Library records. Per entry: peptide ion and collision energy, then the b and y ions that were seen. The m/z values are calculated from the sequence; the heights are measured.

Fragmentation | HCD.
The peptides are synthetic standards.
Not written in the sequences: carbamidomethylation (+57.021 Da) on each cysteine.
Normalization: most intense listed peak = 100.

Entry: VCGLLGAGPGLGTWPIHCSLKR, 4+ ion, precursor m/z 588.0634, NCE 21
430.2119=7 <b4+>
505.7818=12 <y8++>
541.2925=93 <y14+++>
543.2960=12 <b5+>
560.2997=78 <y15+++>
598.8215=18 <y9++>
600.3174=18 <b6+>
602.9859=29 <y17+++>
640.6806=15 <y18+++>
649.3453=17 <y10++>
671.3545=20 <b7+>
677.8561=100 <y11++>
728.3760=28 <b8+>
750.7260=11 <y21+++>
762.9088=23 <y13++>
811.4352=28 <y14++>
882.4502=21 <b10+>

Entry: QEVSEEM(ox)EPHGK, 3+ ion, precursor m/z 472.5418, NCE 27
147.1128=4 <y1+>
204.1343=18 <y2+>
219.6266=6 <y4++>
258.1085=6 <b2+>
341.1932=8 <y3+>
357.1768=2 <b3+>
357.6656=11 <y6++>
422.1869=17 <y7++>
438.2459=35 <y4+>
444.2089=1 <b4+>
486.7082=11 <y8++>
530.2242=100 <y9++>
567.2885=12 <y5+>
573.2515=1 <b5+>
579.7584=30 <y10++>
635.2562=5 <b11++>
644.2797=3 <y11++>
702.2941=2 <b6+>
714.3239=13 <y6+>
843.3665=16 <y7+>
972.4091=6 <y8+>
1059.4412=5 <y9+>

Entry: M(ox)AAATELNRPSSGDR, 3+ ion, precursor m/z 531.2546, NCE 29
175.1190=7 <y1+>
219.0798=33 <b2+>
290.1169=16 <b3+>
361.1540=6 <b4+>
387.6963=3 <y7++>
444.7177=6 <y8++>
501.2598=15 <y9++>
565.7811=15 <y10++>
616.3049=38 <y11++>
618.2842=4 <y6+>
651.8235=67 <y12++>
687.3420=100 <y13++>
722.8606=29 <y14++>